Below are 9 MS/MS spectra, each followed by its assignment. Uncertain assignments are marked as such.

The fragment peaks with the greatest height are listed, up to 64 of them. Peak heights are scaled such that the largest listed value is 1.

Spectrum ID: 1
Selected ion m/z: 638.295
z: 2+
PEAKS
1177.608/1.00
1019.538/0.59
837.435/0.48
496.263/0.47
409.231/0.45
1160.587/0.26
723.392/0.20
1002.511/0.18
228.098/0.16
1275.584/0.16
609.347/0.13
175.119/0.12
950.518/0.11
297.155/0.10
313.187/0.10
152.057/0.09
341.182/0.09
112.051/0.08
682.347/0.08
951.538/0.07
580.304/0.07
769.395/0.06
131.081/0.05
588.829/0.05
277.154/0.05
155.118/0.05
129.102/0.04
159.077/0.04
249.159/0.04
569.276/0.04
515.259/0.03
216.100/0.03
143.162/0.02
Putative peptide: SAS(ph)LNNLSPHR
Reliability: good
Chemical formula: C49H83N18O20P; Monoisotopic mass: 1274.5769 Da; Protein: Cyclin-like domain-containing protein (A0A913WRV7); Protein positions: 317-327; Precursor neutral mass: 1274.575 Da
Peak labels:
a2+	131.081
b2+	159.077
y1+	175.119
b3-H3PO4+	228.098
b4-H3PO4+	341.182
y3+	409.231
y4+	496.263
y5+	609.347
b7-H3PO4+	682.347
y6+	723.392
y7+	837.435
y8+	950.518
y9-H3PO4+	1019.538
precursor+	1275.584

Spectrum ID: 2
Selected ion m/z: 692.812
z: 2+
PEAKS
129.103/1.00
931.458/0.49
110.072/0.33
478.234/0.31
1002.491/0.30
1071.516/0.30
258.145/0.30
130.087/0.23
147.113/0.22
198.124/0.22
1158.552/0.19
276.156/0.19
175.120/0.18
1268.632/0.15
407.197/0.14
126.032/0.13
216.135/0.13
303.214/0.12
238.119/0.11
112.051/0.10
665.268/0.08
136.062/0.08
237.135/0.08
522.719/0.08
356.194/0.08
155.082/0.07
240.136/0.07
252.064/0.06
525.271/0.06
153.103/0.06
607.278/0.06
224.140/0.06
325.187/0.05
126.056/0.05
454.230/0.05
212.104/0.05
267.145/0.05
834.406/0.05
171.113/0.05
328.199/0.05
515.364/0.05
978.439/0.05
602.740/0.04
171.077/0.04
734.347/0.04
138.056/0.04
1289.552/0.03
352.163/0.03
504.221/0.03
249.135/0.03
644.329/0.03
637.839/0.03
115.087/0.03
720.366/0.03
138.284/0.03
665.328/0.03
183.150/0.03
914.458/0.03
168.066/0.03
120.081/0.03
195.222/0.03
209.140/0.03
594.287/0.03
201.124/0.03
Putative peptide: KSS(ph)APNLEAMEK
Reliability: firm
Chemical formula: C54H94N15O23PS; Monoisotopic mass: 1383.6105 Da; Protein: Anion exchange protein (A0A913YWY7); Protein positions: 287-298; Precursor neutral mass: 1383.609 Da
Peak labels:
y1-H2O+	129.103
y1-NH3+	130.087
y1+	147.113
b2-H2O+	198.124
internal PN	212.104
b2+	216.135
y2-H2O+	258.145
y2+	276.156
internal PNL	325.187
b4-H3PO4+	356.194
y3+	407.197
internal PNLE	454.230
y4+	478.234
internal PNLEA	525.271
y5+	607.278
b6+	665.268
y6+	720.366
y7+	834.406
y8+	931.458
b9+	978.439
y9+	1002.491
y10-H3PO4+	1071.516
y11-H3PO4+	1158.552

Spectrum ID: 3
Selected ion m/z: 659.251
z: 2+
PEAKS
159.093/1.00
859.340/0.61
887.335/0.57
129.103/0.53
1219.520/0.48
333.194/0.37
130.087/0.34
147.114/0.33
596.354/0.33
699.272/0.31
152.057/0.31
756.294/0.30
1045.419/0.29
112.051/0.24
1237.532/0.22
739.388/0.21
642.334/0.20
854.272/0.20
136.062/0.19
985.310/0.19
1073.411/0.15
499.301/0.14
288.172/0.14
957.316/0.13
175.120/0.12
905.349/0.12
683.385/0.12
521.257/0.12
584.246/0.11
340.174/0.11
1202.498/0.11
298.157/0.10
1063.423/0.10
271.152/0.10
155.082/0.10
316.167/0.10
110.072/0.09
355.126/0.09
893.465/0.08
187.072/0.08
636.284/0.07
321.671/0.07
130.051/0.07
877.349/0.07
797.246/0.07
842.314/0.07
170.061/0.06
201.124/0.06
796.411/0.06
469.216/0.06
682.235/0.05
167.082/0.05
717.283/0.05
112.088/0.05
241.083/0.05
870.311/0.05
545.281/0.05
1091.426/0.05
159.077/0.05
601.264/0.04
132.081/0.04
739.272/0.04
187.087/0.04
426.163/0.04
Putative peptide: RNS(ph)EDDGMWK
Reliability: firm
Chemical formula: C50H77N16O22PS; Monoisotopic mass: 1316.4857 Da; Precursor neutral mass: 1316.487 Da
Peak labels:
immonium R-NH3	112.088
y1-H2O+	129.103
y1-NH3+	130.087
y1+	147.114
immonium W	159.093
b2+	271.152
y2-NH3+	316.167
y2+	333.194
b3-H3PO4+	340.174
b4-H3PO4+	469.216
y4+	521.257
b5-H3PO4+	584.246
y5+	636.284
b6-H3PO4+	699.272
b7-H3PO4+	756.294
b6+	797.246
b7+	854.272
b8-H3PO4+	887.335
a8+	957.316
b8+	985.310
y9-H3PO4+	1063.423
b9-H3PO4+	1073.411

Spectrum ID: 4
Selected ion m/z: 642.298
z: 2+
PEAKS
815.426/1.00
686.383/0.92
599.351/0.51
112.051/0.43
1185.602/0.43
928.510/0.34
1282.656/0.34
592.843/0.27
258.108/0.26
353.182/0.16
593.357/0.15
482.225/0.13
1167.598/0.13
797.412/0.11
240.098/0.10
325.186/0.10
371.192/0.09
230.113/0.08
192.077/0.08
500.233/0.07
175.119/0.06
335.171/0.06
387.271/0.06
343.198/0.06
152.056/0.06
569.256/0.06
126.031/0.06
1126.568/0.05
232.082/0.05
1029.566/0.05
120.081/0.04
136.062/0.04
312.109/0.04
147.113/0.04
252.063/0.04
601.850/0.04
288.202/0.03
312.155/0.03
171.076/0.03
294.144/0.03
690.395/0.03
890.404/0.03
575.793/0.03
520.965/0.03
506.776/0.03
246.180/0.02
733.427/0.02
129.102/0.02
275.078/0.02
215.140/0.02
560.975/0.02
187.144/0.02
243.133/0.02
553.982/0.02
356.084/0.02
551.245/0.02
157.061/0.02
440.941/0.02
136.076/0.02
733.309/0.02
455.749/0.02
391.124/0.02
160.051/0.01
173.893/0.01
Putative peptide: S(ph)STLESPDVIR
Reliability: tentative
Not ruled out: SS(ph)TLESPDVIR [tentative]
The site of the modification is ambiguous.
Precursor neutral mass: 1282.581 Da
Peak labels, assuming the first:
b2-H3PO4+	157.061
y1+	175.119
internal TL-CO	187.144
internal TL	215.140
internal LE	243.133
b3-H3PO4+	258.108
y2+	288.202
internal PDV	312.155
b3+	356.084
b4-H3PO4+	371.192
y3+	387.271
y8-H2O++	455.749
b5-H3PO4+	500.233
y5+	599.351
y6+	686.383
y7-H2O+	797.412
y7+	815.426
y8+	928.510
y9+	1029.566

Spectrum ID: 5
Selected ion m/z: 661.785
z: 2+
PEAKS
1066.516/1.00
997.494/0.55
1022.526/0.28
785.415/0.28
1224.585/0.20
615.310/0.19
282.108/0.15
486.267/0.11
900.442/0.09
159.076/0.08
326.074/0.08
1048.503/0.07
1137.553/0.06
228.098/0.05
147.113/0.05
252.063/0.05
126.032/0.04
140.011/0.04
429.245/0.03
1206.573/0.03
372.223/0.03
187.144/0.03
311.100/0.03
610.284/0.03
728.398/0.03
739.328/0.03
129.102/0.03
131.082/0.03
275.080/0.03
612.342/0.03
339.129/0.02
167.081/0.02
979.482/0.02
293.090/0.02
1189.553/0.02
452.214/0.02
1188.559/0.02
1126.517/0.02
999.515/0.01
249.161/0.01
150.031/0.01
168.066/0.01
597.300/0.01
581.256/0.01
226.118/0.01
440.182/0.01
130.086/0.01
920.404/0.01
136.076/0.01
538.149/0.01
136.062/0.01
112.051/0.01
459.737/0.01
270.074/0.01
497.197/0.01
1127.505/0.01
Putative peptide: SAS(ph)PDGIEGGPQK
Reliability: firm
Chemical formula: C51H84N15O24P; Monoisotopic mass: 1321.5551 Da; Protein: Uncharacterized protein (A0A913YJW1); Protein positions: 1559-1571; Precursor neutral mass: 1321.555 Da
Peak labels:
y1-H2O+	129.102
y1-NH3+	130.086
a2+	131.082
y1+	147.113
b2+	159.076
internal PQ	226.118
b3-H3PO4+	228.098
b3+	326.074
y3+	372.223
y4+	429.245
b5-H3PO4+	440.182
y5+	486.267
b6-H3PO4+	497.197
b5+	538.149
y6-H2O+	597.300
b7-H3PO4+	610.284
y6+	615.310
y7+	728.398
b8-H3PO4+	739.328
y8+	785.415
y9+	900.442
y10-H2O+	979.482
y10+	997.494
y11-H3PO4+	1066.516
y12-H3PO4+	1137.553

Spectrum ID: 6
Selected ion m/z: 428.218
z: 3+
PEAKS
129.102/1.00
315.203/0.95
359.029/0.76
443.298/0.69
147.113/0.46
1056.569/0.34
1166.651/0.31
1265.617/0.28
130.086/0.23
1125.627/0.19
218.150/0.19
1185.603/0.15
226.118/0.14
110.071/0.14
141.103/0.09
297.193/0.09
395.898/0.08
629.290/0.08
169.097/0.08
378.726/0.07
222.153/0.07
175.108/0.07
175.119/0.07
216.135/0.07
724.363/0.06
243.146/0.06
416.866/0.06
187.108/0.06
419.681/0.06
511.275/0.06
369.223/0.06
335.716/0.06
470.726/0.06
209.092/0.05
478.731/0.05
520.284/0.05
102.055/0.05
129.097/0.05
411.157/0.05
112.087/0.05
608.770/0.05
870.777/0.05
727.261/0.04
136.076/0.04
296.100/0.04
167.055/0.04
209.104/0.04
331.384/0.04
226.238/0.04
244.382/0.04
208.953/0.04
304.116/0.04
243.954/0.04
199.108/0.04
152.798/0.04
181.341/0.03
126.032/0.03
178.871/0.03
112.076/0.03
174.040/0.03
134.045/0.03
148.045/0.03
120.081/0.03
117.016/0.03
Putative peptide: KSS(ph)TENKIPAK
Reliability: fair
Not ruled out: KSST(ph)ENKIPAK [speculative]; KSS(ph)TENIKPAK [speculative]
Protein: PWWP domain-containing protein (A0A913X7W2); Protein positions: 136-146; Precursor neutral mass: 1281.632 Da
Peak labels, assuming the first:
immonium E	102.055
y1-H2O+	129.102
y1-NH3+	130.086
y1+	147.113
b2-NH3+	199.108
b2+	216.135
y2+	218.150
y3-H2O+	297.193
y3+	315.203
y6++	335.716
b6-H3PO4+	629.290
b6+	727.261
y10-H3PO4+	1056.569

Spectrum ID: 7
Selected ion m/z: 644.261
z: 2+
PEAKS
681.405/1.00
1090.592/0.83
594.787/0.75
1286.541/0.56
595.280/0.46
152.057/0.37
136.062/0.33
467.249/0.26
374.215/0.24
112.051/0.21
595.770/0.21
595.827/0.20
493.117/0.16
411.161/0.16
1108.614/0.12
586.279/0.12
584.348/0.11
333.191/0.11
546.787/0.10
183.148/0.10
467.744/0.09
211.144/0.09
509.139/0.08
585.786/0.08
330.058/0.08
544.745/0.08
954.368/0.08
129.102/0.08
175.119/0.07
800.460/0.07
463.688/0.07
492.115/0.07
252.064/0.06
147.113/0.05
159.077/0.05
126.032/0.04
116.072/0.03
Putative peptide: TGS(ph)NS(ph)PPIAQR
Reliability: good
Chemical formula: C46H80N16O23P2; Monoisotopic mass: 1286.5057 Da; Protein: peptidylprolyl isomerase (A0A913YA60); Protein positions: 395-405; Precursor neutral mass: 1286.507 Da
Peak labels:
b2+	159.077
y1+	175.119
y3+	374.215
b5-H3PO4+	509.139
y10-H3PO4++	544.745
y5+	584.348
y6+	681.405

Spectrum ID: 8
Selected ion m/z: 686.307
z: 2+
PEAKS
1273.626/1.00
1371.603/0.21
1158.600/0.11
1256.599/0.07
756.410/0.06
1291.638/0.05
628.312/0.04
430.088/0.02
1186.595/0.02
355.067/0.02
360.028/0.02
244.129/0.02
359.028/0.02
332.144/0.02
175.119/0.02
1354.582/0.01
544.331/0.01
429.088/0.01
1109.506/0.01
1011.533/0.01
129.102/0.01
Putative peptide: DFSVS(ph)PDRNVR
Reliability: fair
Not ruled out: DFS(ph)VSPDRNVR [speculative]
The site of the modification is ambiguous.
Protein: Serine/threonine-protein kinase PRP4 homolog (A0A913X7B5); Protein positions: 180-190; Precursor neutral mass: 1370.599 Da
Peak labels, assuming the first:
y1+	175.119
y4+	544.331
y6+	756.410
y9-H3PO4+	1011.533
y9+	1109.506
y10-H3PO4+	1158.600
precursor+	1371.603

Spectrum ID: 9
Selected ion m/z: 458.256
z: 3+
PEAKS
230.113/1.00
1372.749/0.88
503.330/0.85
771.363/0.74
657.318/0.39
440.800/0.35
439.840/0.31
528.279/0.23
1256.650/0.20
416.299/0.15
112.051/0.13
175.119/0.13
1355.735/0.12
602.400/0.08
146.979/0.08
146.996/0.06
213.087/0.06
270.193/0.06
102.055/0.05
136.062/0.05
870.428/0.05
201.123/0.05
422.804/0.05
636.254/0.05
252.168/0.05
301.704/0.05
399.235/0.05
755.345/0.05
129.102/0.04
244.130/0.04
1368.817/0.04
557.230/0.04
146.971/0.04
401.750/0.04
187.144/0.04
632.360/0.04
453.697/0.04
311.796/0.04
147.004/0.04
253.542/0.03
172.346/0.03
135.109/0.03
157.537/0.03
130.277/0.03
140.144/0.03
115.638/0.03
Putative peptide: RLEEENVSLKR
Reliability: firm
Chemical formula: C57H101N19O20; Monoisotopic mass: 1371.7470 Da; Protein: Uncharacterized protein (A0A913WWE5); Protein positions: 1579-1589; Precursor neutral mass: 1371.746 Da
Peak labels:
immonium E	102.055
y1+	175.119
internal SL	201.123
y4++	252.168
b2+	270.193
y5++	301.704
b3+	399.235
y3+	416.299
y4+	503.330
b4+	528.279
y5+	602.400
b5+	657.318
b6+	771.363
b7+	870.428
precursor+	1372.749

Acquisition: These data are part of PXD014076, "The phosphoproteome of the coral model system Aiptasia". This one is from Exaiptasia diaphana. Digestion was done with trypsin. Peaks come from MaxQuant's processed lists, in which most multiply charged fragments are given as 1+.